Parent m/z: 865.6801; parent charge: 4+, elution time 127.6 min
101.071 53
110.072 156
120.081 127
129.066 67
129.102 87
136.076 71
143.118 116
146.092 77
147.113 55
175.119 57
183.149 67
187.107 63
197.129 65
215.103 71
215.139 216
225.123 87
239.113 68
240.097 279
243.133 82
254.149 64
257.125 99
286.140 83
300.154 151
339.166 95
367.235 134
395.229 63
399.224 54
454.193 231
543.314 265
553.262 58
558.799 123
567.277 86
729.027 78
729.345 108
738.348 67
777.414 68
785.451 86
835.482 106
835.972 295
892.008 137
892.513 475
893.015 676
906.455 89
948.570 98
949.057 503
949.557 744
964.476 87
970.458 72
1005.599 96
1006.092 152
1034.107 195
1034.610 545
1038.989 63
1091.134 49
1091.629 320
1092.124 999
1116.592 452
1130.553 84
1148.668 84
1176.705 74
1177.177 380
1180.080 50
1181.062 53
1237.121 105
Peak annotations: 147.113 -> y(1) +K, 543.314 -> y(5), 777.414 -> y(7) +SF, 906.455 -> y(8) +E, 1116.592 -> y(10) +PL, 558.799 -> y(10)++, 1130.553 -> y(20)++, 1180.080 -> y(21)++ +V, 257.125 -> b(2) +QQ, 129.102 -> y(1)-H2O, 239.113 -> b(2)-H2O, 240.097 -> b(2)-NH3, 339.166 -> b(3)-NH3, 454.193 -> b(4)-NH3, 553.262 -> b(5)-NH3, 970.458 -> b(9)-H2O, 101.071 -> a(1), 300.154 -> int(GIE), 110.072 -> Imm-H, 120.081 -> Imm-F
Peptide call: QQVDVFDGVLVC(+71.04)TGHHTDAHLPLESFPGIEK
Est. probability: 35%
Measured neutral mass: 3458.691 Da

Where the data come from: Species sampled: Mus musculus. The protease used was trypsin.